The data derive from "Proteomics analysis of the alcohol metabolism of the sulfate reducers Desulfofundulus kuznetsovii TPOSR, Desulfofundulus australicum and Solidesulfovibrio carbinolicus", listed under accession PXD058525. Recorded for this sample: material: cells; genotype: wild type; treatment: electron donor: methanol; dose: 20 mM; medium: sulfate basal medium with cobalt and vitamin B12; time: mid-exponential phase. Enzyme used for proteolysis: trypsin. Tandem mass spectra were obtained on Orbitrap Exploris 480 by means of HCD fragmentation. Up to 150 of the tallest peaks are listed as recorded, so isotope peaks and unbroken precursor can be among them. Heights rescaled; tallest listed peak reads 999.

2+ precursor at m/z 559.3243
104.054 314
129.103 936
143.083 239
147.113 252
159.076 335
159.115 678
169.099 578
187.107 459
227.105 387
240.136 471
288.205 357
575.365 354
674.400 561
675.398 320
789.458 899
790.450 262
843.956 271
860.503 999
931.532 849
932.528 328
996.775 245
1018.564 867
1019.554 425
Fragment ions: 860.503 y8 | 129.103 y1-18 | 789.458 y7 | 1018.564 y10 | 931.532 y9 | 159.115 a2 | 169.099 b2-18 | 240.136 b3-18 | 187.107 b2 | 575.365 y5 | 159.076 SA internal | 932.528 y9+i | 104.054 imm M | 147.113 y1 | 143.083 AA internal
Matches:
1. VSAADVMALLK | high
PTMs: none
Chemical formula: C49H88N12O15S
Monoisotopic mass: 1116.6213 Da
Mass error: +11.4 ppm
Explained intensity: 75%
Cleavages seen: 6 of 10
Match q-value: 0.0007
Source protein: ABC transporter ATP-binding protein (C3Y92_13440, A0A4P6HLX9)
Location: 179-189